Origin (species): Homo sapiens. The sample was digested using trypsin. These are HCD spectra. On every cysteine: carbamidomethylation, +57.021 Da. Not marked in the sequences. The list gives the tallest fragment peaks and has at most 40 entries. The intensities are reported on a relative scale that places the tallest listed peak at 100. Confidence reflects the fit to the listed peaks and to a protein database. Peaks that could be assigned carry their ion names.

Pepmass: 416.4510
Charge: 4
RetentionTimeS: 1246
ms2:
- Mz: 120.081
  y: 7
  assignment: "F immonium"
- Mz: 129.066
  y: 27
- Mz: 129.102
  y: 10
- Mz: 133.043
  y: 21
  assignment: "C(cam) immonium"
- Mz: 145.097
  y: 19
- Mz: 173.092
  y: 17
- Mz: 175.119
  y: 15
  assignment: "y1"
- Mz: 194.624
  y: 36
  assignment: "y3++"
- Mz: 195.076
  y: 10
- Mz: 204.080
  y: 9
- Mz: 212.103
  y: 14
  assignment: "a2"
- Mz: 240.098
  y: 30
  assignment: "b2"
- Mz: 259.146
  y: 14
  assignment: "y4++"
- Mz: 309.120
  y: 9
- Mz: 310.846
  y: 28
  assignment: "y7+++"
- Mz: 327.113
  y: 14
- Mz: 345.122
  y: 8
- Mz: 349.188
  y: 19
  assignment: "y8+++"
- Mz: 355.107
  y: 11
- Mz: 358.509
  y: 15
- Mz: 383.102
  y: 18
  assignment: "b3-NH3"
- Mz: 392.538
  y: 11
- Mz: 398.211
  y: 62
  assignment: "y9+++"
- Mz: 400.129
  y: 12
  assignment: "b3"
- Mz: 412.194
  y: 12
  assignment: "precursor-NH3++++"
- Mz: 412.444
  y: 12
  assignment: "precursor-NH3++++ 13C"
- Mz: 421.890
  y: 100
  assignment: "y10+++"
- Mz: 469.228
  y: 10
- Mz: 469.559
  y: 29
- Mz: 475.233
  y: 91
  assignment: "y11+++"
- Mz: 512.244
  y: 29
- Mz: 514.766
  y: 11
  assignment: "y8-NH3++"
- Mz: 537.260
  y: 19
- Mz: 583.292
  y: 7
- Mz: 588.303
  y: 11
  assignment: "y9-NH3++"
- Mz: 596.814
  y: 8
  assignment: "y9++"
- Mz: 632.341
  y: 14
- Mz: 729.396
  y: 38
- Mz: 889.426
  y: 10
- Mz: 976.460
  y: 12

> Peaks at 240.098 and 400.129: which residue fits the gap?
The step is 160.031; cysteine (C) with carbamidomethylation has residue mass 160.031 and matches it.

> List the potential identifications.
[-17.0265]-QQCAFDRKEEGRR
Probability: 99%

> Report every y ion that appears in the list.
y1, y3, y4, y7, y8, y9, y10 and y11.

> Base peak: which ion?
mz=421.890; ion=y10+++; description=the last 10 residues (AFDRKEEGRR), charge 3+

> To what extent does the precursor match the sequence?
The expected m/z is 416.4496, making the error +3.4 ppm.